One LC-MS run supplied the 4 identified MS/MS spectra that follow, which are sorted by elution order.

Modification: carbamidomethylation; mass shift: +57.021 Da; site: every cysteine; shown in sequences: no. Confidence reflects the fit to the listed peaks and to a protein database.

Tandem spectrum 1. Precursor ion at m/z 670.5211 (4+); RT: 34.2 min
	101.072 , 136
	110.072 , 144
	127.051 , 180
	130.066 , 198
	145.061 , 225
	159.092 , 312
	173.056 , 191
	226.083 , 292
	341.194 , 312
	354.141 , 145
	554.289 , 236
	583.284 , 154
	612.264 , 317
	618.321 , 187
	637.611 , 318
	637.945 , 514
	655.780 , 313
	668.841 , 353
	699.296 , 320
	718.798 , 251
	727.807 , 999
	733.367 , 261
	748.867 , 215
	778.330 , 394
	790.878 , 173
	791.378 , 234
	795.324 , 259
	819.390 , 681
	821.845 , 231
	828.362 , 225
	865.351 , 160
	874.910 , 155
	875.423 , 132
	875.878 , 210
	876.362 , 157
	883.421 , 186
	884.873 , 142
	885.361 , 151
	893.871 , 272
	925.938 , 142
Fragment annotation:
- y3, 341.194
- y10, 828.362
- y14++, 612.264
- y15++, 655.780
- y16++, 699.296
- y17++, 727.807
- y18++, 778.330
- y19++, 821.845
- y21++, 893.871
- b2, 173.056
- y17-H2O++, 718.798
- y21-H2O++, 884.873
- y21-NH3++, 885.361
- a2, 145.061
- imm H, 110.072
- imm W, 159.092
Candidates, best first: {"GDSGSESSWGSSTGSSSGNHGGSGGGN[Deamidated]GHK": "90%"}
Mods: deamidation on N27
Monoisotopic mass: 2678.0461 Da
Matched intensity: 46%
Backbone bonds with an ion: 10 of 29
Protein match: Dermokine (DMKN, Q6E0U4)

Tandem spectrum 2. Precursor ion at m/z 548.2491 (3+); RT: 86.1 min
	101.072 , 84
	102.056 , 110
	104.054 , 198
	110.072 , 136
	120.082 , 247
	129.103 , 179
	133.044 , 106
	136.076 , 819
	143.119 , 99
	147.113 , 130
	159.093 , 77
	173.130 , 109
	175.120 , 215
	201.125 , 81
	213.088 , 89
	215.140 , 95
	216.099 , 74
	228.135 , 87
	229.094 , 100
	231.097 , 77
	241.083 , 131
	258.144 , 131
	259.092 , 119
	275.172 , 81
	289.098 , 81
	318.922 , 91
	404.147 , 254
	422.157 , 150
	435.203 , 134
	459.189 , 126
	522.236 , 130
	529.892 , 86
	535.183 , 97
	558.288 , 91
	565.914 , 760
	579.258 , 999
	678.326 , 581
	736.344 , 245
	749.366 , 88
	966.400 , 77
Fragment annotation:
- y1, 147.113
- y2, 275.172
- y3, 435.203
- y4, 522.236
- y5, 579.258
- y6, 678.326
- y7, 749.366
- b2, 259.092
- b3, 422.157
- y1-H2O, 129.103
- y2-NH3, 258.144
- b2-H2O, 241.083
- b3-H2O, 404.147
- b4-H2O, 535.183
- a1, 102.056
- a2, 231.097
- int. LN, 228.135
- int. NN, 229.094
- int. CQ, 289.098
- imm Q, 101.072
- imm M, 104.054
- imm C(cam), 133.044
- imm Y, 136.076
Candidates, best first: {"EEYMLNNAVGSCQK": "99%"}
Mods: only the fixed ones
Monoisotopic mass: 1641.7127 Da
Matched intensity: 64%
Backbone bonds with an ion: 9 of 13
Protein match: 3-hydroxyisobutyryl-CoA hydrolase, mitochondrial (HIBCH, Q6NVY1)

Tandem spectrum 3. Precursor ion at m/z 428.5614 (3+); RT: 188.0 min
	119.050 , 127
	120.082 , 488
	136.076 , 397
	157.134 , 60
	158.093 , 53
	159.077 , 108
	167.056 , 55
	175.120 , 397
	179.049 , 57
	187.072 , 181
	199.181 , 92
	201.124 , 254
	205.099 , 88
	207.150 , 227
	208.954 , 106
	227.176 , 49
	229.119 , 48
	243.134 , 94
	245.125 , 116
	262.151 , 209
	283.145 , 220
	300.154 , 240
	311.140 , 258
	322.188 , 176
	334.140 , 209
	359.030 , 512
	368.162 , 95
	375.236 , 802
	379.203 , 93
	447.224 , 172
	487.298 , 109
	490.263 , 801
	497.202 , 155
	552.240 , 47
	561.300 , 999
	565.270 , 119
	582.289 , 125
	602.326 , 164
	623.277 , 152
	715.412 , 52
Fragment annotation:
- y1, 175.120
- y2, 262.151
- y3, 375.236
- y4, 490.263
- y5, 561.300
- b2, 311.140
- b3, 368.162
- b4, 497.202
- y1-NH3, 158.093
- y2-NH3, 245.125
- a2, 283.145
- int. GE-CO, 159.077
- int. GE, 187.072
- int. LL-CO, 199.181
- int. LS, 201.124
- int. FG, 205.099
- int. LL, 227.176
- int. DL, 229.119
- int. EL, 243.134
- int. GEL, 300.154
- int. FGE, 334.140
- int. FGEL, 447.224
- imm F, 120.082
- imm Y, 136.076
Candidates, best first: {"YFGELLADLSR": "99%"}
Mods: none
Monoisotopic mass: 1282.6558 Da
Matched intensity: 75%
Backbone bonds with an ion: 8 of 10
Protein match: Protein POF1B (POF1B, Q8WVV4)

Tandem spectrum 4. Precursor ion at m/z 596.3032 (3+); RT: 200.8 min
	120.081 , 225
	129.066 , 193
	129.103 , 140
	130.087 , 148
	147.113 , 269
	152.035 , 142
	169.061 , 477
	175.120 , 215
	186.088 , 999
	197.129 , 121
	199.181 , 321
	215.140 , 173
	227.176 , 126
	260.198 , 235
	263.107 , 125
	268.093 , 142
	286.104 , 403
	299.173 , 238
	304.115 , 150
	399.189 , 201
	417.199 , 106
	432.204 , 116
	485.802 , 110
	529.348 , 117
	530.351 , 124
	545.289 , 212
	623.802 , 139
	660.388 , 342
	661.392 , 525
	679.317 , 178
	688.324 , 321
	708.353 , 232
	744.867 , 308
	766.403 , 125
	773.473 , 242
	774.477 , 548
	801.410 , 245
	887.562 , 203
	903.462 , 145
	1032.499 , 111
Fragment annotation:
- y1, 147.113
- y2, 260.198
- y6, 766.403
- y7, 903.462
- y8, 1032.499
- y10++, 623.802
- y11++, 688.324
- y12++, 744.867
- y13++, 801.410
- b2, 186.088
- b3, 299.173
- y1-H2O, 129.103
- y1-NH3, 130.087
- y11-H2O++, 679.317
- b2-NH3, 169.061
- int. LI-CO, 199.181
- int. LI, 227.176
- imm F, 120.081
Candidates, best first: {"GQLIEDVEHTFEEIK": "99%"}
Mods: none
Monoisotopic mass: 1785.8785 Da
Matched intensity: 50%
Backbone bonds with an ion: 9 of 14
Protein match: Angiotensin-converting enzyme 2 (ACE2, Q9BYF1)

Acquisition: Source species: Homo sapiens. Recorded for this sample: material: colorectal tissue, microdissected cells (FFPE); clinical group: cancer. Protease: trypsin. Tandem mass spectra were obtained by HCD.